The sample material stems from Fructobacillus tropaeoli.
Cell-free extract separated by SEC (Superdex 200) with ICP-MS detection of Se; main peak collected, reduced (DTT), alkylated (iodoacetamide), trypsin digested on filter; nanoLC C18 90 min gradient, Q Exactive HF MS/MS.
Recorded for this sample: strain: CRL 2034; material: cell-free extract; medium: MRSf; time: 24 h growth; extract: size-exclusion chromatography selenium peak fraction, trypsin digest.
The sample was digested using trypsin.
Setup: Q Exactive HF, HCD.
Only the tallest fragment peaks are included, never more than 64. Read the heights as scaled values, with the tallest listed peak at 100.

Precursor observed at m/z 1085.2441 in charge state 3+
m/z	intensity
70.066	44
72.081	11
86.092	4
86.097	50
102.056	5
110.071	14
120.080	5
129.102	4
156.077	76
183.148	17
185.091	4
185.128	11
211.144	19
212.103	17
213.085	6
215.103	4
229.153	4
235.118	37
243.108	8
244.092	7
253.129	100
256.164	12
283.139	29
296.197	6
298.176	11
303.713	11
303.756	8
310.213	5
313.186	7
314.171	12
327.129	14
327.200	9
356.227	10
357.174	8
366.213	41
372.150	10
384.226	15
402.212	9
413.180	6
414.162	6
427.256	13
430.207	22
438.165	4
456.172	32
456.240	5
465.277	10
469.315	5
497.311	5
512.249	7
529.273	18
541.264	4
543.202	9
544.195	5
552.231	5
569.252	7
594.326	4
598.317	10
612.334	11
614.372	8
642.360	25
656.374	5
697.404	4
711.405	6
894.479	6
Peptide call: IAAAGLDVVNQEPISPDNELLSLPNAFVLPH
Estimated probability: 90%
PTMs: none; Monoisotopic mass: 3252.7030 Da; Mass error: +2.3 ppm; Bond coverage: 12 of 30; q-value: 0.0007; Observed mass: 3252.710 Da; Termini: one end was not made by the enzyme
Annotated peaks:
immonium P: 70.07
immonium V: 72.08
immonium L/I: 86.10
immonium E: 102.06
immonium H: 110.07
immonium F: 120.08
y1: 156.08
PI-CO internal: 183.15
SP internal: 185.09
b2: 185.13
PI internal: 211.14
PN internal: 212.10
PD internal: 213.09
DV internal: 215.10
y2-H2O: 235.12
NQ internal: 243.11
NE internal: 244.09
y2: 253.13
b3: 256.16
PNA internal: 283.14
PIS internal: 298.18
VLP internal: 310.21
VVN internal: 313.19
DVV internal: 314.17
PDN internal: 327.13
b4: 327.20
a5: 356.23
NEL internal: 357.17
y3: 366.21
NQE internal: 372.15
b5: 384.23
SPDN internal: 414.16
LDVV internal: 427.26
PNAF internal: 430.21
PDNE internal: 456.17
y4: 465.28
a6: 469.32
b6: 497.31
PNAFV internal: 529.27
PDNEL internal: 569.25
b7-H2O: 594.33
b7: 612.33
PNAFVL internal: 642.36
b8: 711.41
y8: 894.48